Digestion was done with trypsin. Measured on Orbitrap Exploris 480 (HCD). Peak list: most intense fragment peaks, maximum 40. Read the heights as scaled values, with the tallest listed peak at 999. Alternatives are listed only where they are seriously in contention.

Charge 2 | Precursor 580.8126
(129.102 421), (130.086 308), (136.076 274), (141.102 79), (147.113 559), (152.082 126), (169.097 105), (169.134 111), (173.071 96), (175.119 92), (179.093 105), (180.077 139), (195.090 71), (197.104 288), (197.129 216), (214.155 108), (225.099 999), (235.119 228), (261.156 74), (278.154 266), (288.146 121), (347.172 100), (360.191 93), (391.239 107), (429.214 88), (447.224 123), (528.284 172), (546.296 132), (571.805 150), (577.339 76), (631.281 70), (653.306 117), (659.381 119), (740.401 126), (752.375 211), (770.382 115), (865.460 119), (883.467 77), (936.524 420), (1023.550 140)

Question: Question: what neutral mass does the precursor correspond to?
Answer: (m/z − 1.00728) × 2 = 1159.611 Da.

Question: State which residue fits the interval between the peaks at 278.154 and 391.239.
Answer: Here the gap is 113.085, a match for leucine or isoleucine (L/I) with its residue mass of 113.084.

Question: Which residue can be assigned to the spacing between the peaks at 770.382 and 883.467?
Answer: Peak-to-peak difference 113.085; matches leucine or isoleucine (L/I), residue mass 113.084.

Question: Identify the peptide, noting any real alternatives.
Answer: HSPVYSVIMK
Chance of being right: 0.99
Not ruled out: none close

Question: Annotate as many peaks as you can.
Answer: 225.099 -> b2, 147.113 -> y1, 129.102 -> y1-H2O, 936.524 -> y8, 130.086 -> y1-NH3, 197.104 -> a2, 136.076 -> Imm-Y, 278.154 -> y2, 197.129 -> int. PV, 752.375 -> b7-H2O, 571.805 -> p-H2O²⁺, 1023.550 -> y9, 546.296 -> int. PVYSV, 740.401 -> y6, 447.224 -> int. SPVY, 659.381 -> int. PVYSVI, 865.460 -> b8-H2O, 653.306 -> b6-H2O, 770.382 -> b7, 169.134 -> int. PV-CO, 391.239 -> y3, 360.191 -> int. PVY, 883.467 -> b8, 577.339 -> y5

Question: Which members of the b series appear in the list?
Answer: b2, b7 and b8.